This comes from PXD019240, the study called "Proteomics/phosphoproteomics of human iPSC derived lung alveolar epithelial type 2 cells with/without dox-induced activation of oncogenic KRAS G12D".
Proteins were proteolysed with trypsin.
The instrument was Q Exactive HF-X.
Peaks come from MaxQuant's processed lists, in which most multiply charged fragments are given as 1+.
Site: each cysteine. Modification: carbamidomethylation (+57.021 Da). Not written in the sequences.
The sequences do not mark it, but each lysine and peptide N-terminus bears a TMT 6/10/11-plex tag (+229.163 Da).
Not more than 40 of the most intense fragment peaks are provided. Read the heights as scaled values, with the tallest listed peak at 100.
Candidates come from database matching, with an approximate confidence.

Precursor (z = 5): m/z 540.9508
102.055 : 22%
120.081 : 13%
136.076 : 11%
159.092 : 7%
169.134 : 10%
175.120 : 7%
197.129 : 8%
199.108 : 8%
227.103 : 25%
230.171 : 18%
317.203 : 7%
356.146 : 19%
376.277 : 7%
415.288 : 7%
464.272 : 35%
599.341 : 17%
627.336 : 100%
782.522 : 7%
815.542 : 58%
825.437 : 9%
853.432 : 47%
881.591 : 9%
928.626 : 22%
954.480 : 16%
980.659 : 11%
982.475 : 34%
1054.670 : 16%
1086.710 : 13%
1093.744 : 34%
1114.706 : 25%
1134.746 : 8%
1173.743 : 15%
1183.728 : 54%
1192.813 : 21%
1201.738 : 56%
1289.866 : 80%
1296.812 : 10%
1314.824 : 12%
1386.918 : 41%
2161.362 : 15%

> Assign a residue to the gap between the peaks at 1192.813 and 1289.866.
Delta = 97.053; match: proline (P) (residue mass 97.053).

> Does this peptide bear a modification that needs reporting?
Negative.

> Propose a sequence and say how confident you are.
KLDLWSLPPVLVVHLKR (confidence 99%)

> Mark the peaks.
imm W 159.092, internal PV-CO 169.134, y1 175.120, internal PV 197.129, tag ion 230.171, y4 782.522, b3 815.542, y5 881.591, b4 928.626, y6 980.659, a5 1086.710, y7 1093.744, b5 1114.706, a6 1173.743, b6-H2O 1183.728, y8 1192.813, b6 1201.738, y9 1289.866, b7-H2O 1296.812, b7 1314.824, y10 1386.918

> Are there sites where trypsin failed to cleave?
The sequence shows 2: after K1 and K16.